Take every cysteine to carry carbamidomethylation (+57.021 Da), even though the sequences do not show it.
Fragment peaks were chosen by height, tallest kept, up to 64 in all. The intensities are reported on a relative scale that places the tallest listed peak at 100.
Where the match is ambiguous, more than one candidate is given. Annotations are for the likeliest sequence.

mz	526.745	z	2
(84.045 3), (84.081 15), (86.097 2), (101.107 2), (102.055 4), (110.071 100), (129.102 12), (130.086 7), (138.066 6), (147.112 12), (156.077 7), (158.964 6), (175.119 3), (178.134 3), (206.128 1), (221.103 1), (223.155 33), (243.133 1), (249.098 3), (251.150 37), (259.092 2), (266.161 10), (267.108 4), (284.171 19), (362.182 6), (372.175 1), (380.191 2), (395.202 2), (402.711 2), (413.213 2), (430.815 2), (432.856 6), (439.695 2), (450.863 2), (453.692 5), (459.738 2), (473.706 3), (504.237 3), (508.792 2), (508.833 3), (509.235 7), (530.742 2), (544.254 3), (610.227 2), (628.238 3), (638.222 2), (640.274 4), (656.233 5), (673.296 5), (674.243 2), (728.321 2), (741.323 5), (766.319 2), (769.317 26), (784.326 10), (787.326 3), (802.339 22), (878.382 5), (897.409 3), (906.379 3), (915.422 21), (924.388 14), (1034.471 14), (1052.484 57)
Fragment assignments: 147.112 y1 +K, 284.171 y2 +H, 413.213 y3 +E, 544.254 y4 +M, 673.296 y5 +E, 802.339 y6 +E, 915.422 y7 +L, 251.150 b2 +HL, 380.191 b3 +E, 509.235 b4 +E, 640.274 b5 +M, 769.317 b6 +E, 906.379 b7 +H, 453.692 b7^2, 129.102 y1-18, 130.086 y1-17, 266.161 y2-18, 395.202 y3-18, 784.326 y6-18, 897.409 y7-18, 362.182 b3-18, 223.155 a2, 741.323 a6, 878.382 a7, 1052.484 parent, 243.133 int. LE, 249.098 int. EH-18, 259.092 int. EE, 267.108 int. EH, 372.175 int. LEE, 84.045 E-18 immonium, 84.081 K-17 immonium, 86.097 L/I immonium, 101.107 K immonium, 102.055 E immonium, 110.071 H immonium
Best candidate: HLEEMEHK - confident
Calculated monoisotopic mass: 1051.4757 Da | Matched intensity: 81% | Backbone bonds with an ion: 7 of 7 | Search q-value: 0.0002 | From protein: NADH-quinone oxidoreductase subunit L (nuoL, A0A060HJE3) | Neutral mass: 1051.475 Da | Order not fixed by the main ion series: none

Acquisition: In terms of species, the sample is from Nitrososphaera viennensis EN76. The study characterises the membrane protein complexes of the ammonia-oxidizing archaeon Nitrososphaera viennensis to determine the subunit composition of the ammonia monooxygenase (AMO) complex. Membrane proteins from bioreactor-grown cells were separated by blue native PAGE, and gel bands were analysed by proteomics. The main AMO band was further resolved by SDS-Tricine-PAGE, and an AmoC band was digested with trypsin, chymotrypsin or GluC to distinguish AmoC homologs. Sample details: strain: EN76; material: membrane fraction; medium: freshwater medium with ammonium chloride and pyruvate; setting: continuous bioreactor culture; extract: n-dodecyl-beta-D-maltoside solubilised membrane proteins, gel bands. Digestion protease: trypsin. Instrument used: Q Exactive HF. Fragment peaks have been charge-reduced to 1+ wherever their charge could be determined.